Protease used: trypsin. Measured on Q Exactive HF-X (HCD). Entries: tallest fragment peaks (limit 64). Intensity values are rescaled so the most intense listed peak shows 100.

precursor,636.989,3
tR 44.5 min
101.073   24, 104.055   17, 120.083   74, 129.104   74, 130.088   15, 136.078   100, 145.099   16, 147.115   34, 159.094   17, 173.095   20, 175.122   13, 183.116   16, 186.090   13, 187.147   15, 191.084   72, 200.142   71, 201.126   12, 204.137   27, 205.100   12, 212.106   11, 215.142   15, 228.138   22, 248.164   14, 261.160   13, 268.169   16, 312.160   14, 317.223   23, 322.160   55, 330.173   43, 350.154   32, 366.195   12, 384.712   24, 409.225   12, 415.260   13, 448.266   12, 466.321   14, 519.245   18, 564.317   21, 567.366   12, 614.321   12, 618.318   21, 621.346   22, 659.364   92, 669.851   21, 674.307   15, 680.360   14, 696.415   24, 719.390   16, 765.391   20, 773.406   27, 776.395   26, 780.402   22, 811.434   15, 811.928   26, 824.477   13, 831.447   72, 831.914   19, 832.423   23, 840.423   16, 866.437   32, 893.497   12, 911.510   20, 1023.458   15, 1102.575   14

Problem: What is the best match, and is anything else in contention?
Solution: YWAEKETDLNPNMGIK
Posterior probability: 99%
Close rivals: -

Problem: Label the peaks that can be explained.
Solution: imm M = 104.06, y1-H2O = 129.10, y1-NH3 = 130.09, imm Y = 136.08, y1 = 147.12, imm W = 159.09, internal-TDL-H2O = 312.16, y3 = 317.22, a2 = 322.16, internal-TDL = 330.17, b2 = 350.15, y4 = 448.27, y6 = 659.36, y12^2 = 680.36, y7 = 773.41, y14^2 = 780.40, b8 = 1023.46, y10 = 1102.58
Probably mixed in: RPVITEQSMTFVEENK [z=3] - y2 = 261.16, b4 = 466.32, y4 = 519.25, b5 = 567.37, y5 = 618.32, b6 = 696.42, y6 = 765.39, b7 = 824.48, y7 = 866.44, b8 = 911.51